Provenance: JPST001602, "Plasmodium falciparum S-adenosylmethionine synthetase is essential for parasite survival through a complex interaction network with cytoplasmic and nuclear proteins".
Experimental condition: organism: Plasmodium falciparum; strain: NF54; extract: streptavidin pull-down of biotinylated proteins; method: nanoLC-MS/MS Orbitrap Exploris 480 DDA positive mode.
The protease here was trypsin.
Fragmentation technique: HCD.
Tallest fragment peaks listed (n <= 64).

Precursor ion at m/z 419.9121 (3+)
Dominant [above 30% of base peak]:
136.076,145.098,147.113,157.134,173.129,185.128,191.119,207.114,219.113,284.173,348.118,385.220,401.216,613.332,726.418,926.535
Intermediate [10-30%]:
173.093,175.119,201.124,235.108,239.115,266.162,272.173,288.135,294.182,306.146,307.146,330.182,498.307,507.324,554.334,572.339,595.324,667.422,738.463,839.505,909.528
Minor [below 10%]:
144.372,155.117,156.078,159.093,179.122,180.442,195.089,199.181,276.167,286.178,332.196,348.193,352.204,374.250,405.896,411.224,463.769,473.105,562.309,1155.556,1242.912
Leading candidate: IAFSLIDLTHK (confidence 0.99)
Precursor error: +1.3 ppm | Matched intensity: 68% | Bonds covered: 9 of 10 | Neutral mass: 1256.714 Da | Order not fixed by the main ion series: I1-A2
Assigned peaks: 613.332 y5; 191.119 internal-AF-28; 726.418 y6; 926.535 y8; 157.134 a2; 284.173 y2; 185.128 b2; 219.113 internal-AF; 207.114 internal-FS-28; 173.129 internal-SL-28; 147.113 y1; 401.216 b4-18; 385.220 y3; 288.135 internal-AFS-18; 839.505 y7; 498.307 y4; 235.108 internal-FS; 306.146 internal-AFS; 239.115 internal-TH; 266.162 y2-18; 330.182 internal-FSL-18; 201.124 internal-SL; 595.324 y5-18; 332.196 b3; 348.193 internal-FSL; 463.769 y8^2